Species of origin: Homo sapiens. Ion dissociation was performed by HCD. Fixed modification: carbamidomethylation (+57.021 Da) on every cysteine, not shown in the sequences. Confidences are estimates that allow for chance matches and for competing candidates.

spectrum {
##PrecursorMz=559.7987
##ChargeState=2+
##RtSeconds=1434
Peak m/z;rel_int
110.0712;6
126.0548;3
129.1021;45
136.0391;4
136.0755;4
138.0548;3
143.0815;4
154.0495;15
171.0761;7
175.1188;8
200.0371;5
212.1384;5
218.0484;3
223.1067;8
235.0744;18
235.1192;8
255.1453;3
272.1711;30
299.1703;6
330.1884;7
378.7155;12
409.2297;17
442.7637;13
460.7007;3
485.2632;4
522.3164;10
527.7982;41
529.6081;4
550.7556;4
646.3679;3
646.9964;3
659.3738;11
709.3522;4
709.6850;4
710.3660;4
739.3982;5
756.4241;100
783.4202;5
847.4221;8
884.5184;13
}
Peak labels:
  175.1188 y1
  272.1711 y2
  409.2297 y3
  522.3164 y4
  659.3738 y5
  330.1884 y5++
  756.4241 y6
  378.7155 y6++
  884.5184 y7
  442.7637 y7++
  235.0744 b2
  710.3660 b6
  847.4221 b7
  255.1453 y2-NH3
  739.3982 y6-NH3
  171.0761 b2-CH4SO
  299.1703 b3-CH4SO
  646.3679 b6-CH4SO
  783.4202 b7-CH4SO
  527.7982 parent-CH4SO++
  235.1192 internal-PH
  485.2632 internal-PHLH
  110.0712 immonium H
Peptide candidates:
* SM[+15.9949]KPHLHPR [99%]
Modified residues: oxidation on M2; Cleavages seen: 7 of 8; Organism: Homo sapiens